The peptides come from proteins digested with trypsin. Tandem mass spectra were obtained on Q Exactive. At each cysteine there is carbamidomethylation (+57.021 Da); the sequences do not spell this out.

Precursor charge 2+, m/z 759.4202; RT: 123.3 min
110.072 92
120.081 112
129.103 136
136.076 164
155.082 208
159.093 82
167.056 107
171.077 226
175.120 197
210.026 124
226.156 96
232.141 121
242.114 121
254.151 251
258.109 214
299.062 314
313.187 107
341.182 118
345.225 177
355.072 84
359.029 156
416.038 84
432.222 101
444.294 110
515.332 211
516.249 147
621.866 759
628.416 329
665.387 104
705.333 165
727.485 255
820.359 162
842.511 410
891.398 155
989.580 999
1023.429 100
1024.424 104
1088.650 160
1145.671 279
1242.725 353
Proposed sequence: STSPGVFDVLAVLGR (confident, 99%)
Modifications: none; Chemical formula: C68H112N18O21; Precursor error: +0.6 ppm; Cleavages seen: 13 of 14; Measured neutral mass: 1516.826 Da
Peak labels: immonium F = 120.081; int. PG = 155.082; b2-18 = 171.077; y1 = 175.120; y2 = 232.141; int. SPG = 242.114; int. PGV = 254.151; b3-18 = 258.109; int. SPGV = 341.182; y3 = 345.225; y4 = 444.294; y5 = 515.332; int. PGVFD = 516.249; y12(2+) = 621.866; y6 = 628.416; y13(2+) = 665.387; y7 = 727.485; y8 = 842.511; y9 = 989.580; y10 = 1088.650; y11 = 1145.671; y12 = 1242.725
Probable co-eluting peptide: MGYMHFGAQLDMADSWAGER, charge 3, m/z 758.32; its peaks: y4 = 432.222; y6 = 705.333; y7 = 820.359; y8 = 891.398